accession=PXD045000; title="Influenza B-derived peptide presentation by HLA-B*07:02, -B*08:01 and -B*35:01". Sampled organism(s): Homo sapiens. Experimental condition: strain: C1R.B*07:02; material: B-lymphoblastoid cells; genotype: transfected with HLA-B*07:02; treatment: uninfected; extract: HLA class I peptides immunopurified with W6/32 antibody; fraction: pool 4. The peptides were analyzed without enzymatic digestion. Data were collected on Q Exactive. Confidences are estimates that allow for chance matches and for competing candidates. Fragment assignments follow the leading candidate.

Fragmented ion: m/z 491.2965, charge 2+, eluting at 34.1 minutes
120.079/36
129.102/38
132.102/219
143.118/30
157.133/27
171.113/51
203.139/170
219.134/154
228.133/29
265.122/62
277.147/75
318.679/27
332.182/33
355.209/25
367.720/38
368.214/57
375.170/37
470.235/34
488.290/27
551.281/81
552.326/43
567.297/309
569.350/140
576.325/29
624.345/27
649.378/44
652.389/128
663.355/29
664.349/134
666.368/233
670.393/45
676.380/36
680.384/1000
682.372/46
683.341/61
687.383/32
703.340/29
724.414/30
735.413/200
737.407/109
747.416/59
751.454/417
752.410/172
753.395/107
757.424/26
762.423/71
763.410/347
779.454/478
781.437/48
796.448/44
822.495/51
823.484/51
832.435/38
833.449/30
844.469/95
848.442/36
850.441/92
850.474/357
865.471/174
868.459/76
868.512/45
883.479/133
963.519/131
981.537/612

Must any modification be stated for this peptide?
None.

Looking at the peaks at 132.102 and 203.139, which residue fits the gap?
The peaks are 71.037 apart, matching alanine (A) with residue mass 71.037.

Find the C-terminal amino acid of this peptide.
Leucine or isoleucine (L/I).

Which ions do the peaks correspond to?
  132.102 y1
  203.139 y2
  332.182 b6-NH3²⁺
  552.326 b5
  567.297 internal-PRNAQ
  652.389 a6
  663.355 b6-NH3
  666.368 internal-PRNAQV
  680.384 b6
  751.454 a7
  762.423 b7-NH3
  779.454 b7

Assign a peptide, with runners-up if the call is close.
LPRNAQVAL (0.99)

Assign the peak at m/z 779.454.
At m/z 779.454 the ion is b7, which denotes the first 7 residues (LPRNAQV), charge 1+.

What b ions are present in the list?
b5, b6 and b7.